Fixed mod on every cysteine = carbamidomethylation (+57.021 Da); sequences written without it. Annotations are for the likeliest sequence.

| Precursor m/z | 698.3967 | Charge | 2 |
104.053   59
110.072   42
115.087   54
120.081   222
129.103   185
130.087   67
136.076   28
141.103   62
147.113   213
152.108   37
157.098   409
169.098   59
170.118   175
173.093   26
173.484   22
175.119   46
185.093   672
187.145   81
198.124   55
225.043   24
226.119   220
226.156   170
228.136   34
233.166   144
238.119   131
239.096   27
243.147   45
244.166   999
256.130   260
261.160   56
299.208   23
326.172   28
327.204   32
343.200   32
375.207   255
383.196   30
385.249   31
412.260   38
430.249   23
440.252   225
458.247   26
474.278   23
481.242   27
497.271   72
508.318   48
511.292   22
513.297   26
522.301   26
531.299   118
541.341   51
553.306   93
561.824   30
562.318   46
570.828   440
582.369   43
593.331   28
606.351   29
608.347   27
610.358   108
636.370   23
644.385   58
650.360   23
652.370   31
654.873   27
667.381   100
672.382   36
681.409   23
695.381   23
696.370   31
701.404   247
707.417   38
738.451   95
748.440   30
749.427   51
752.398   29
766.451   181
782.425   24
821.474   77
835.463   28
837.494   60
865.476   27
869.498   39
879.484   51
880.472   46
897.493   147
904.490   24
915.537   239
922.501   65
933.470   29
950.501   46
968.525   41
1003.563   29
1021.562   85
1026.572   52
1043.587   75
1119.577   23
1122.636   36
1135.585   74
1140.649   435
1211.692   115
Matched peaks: 147.113: y1 +K | 244.166: y2 +P | 375.207: y3 +M | 474.278: y4 +V | 531.299: y5 +G | 644.385: y6 +L | 701.404: y7 +G | 915.537: y8 +K[hydroxyisobutyryl] | 1043.587: y9 +Q | 522.301: y9(2+) | 1140.649: y10 +P | 570.828: y10(2+) | 1211.692: y11 +A | 606.351: y11(2+) | 654.873: y12(2+) +P | 185.093: b2 +SP | 256.130: b3 +A | 481.242: b5 +PQ | 695.381: b6 +K[hydroxyisobutyryl] | 752.398: b7 +G | 865.476: b8 +L | 922.501: b9 +G | 1021.562: b10 +V | 511.292: b10(2+) | 129.103: y1-H2O | 130.087: y1-NH3 | 226.156: y2-H2O | 1026.572: y9-NH3 | 562.318: y10-NH3(2+) | 238.119: b3-H2O | 904.490: b9-H2O | 1003.563: b10-H2O | 1135.585: b11-NH3 | 157.098: a2 | 228.136: a3 | 667.381: a6 | 141.103: internal PA-CO | 169.098: internal PA | 198.124: internal PQ-CO | 226.119: internal PQ | 327.204: internal GLGV | 343.200: internal QK[hydroxyisobutyryl] | 440.252: internal PQK[hydroxyisobutyryl] | 497.271: internal PQK[hydroxyisobutyryl]G | 608.347: internal PAPQK[hydroxyisobutyryl] | 610.358: internal PQK[hydroxyisobutyryl]GL | 104.053: Imm-M
Best match: SPAPQK[hydroxyisobutyryl]GLGVMPK (probable, 90%)
Mods: hydroxyisobutyrylation on K6 | Molecular formula: C62H106N16O18S | Theoretical neutral mass: 1394.7592 Da | Bond coverage: 12 of 12 | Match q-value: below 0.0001 | Protein match: Coronin-2B (Coro2b, Q8BH44) | Protein positions: 315-327 | Organism: Mus musculus | Neutral mass: 1394.779 Da

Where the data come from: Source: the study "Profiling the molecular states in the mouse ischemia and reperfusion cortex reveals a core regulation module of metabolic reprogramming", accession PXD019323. Origin (species): Mus musculus. The study examines how lactate accumulating during the ischemia stage of ischemic stroke affects brain injury through protein lysine lactylation. Label-free proteome and lactylproteome profiling compared mouse ischemic cortex from sham mice, mice after 6 h ischemia, and mice after 1.5 h ischemia plus 24 h reperfusion, with three replicates per group. The protease here was trypsin. Instrument = Q Exactive Plus; fragmentation = HCD.